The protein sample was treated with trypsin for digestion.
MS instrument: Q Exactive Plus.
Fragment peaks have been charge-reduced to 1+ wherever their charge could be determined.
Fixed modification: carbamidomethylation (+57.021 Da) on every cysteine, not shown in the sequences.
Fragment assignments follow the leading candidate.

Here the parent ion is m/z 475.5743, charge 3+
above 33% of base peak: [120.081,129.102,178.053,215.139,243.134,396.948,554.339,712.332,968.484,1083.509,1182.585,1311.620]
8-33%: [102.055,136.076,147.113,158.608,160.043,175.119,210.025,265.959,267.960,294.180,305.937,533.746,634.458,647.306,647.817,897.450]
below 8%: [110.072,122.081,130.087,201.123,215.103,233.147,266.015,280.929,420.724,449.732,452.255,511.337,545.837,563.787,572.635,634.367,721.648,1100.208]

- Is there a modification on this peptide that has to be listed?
  No.

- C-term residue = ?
  Lysine (K)

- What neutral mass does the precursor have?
  1423.701 Da, from (m/z − 1.00728) × 3.

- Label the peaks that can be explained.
  102.055 -> imm. E | 120.081 -> imm. F | 129.102 -> y1-H2O | 130.087 -> y1-NH3 | 147.113 -> y1 | 215.103 -> int(VD) | 215.139 -> a2 | 243.134 -> b2 | 294.180 -> y2 | 452.255 -> y4 | 533.746 -> y10-NH3^2 | 647.306 -> y12-H2O^2 | 712.332 -> y6 | 897.450 -> y8 | 968.484 -> y9 | 1083.509 -> y10 | 1182.585 -> y11 | 1311.620 -> y12

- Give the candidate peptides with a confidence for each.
  LEVDAGKMEGTFK
P(correct): 0.99

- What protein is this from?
  Small ribosomal subunit protein uS4 (rpsD, P0A7W0), residues 171 to 183.

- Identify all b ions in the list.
  b2.

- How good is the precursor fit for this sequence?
  Theory gives m/z 475.5745; the error is then -0.5 ppm.

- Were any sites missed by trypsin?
  The sequence shows 1: after K7.